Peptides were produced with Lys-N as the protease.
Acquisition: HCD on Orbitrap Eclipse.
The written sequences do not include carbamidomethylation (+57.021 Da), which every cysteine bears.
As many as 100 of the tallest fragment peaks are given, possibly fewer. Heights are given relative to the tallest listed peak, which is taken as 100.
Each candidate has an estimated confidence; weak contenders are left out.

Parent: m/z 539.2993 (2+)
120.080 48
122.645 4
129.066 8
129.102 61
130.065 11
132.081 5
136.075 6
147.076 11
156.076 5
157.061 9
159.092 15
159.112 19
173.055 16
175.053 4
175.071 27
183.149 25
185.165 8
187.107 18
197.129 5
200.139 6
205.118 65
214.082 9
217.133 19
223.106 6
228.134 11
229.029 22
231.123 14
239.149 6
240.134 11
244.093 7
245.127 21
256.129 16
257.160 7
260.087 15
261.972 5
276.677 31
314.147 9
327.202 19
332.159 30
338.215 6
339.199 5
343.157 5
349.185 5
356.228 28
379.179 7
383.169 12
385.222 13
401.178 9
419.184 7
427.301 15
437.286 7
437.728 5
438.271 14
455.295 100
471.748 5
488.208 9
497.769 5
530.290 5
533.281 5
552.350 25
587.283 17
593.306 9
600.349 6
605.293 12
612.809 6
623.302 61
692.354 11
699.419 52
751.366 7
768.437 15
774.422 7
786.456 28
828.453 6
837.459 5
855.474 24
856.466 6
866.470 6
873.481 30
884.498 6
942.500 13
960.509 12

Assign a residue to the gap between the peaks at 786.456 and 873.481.
The separation is 87.025, consistent with serine (S) at residue mass 87.032.

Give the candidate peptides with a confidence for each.
KQVVPFSSSV
Posterior probability: 99%
Runners-up: none

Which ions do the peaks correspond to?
{"205.118": "y2+", "379.179": "y4+", "623.302": "y6+", "257.160": "b2+", "356.228": "b3+", "455.295": "b4+", "552.350": "b5+", "276.677": "b5++", "699.419": "b6+", "786.456": "b7+", "873.481": "b8+", "960.509": "b9+", "187.107": "y2-H2O+", "605.293": "y6-H2O+", "239.149": "b2-H2O+", "240.134": "b2-NH3+", "338.215": "b3-H2O+", "339.199": "b3-NH3+", "437.286": "b4-H2O+", "438.271": "b4-NH3+", "768.437": "b7-H2O+", "855.474": "b8-H2O+", "856.466": "b8-NH3+", "942.500": "b9-H2O+", "471.748": "b9-H2O++", "427.301": "a4+", "530.290": "prec-H2O++", "147.076": "int(SS-CO)", "157.061": "int(SS-H2O)", "175.071": "int(SS)", "197.129": "int(VP)", "200.139": "int(QV-CO)", "217.133": "int(PF-CO)", "228.134": "int(QV)", "245.127": "int(PF)", "314.147": "int(PFS-H2O)", "327.202": "int(QVV)", "332.159": "int(PFS)", "120.080": "immonium F"}

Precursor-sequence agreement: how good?
From the calculated m/z, 539.3006, an error of -2.4 ppm follows.

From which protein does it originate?
Guanine deaminase (GDA, Q9Y2T3), residues 445 to 454.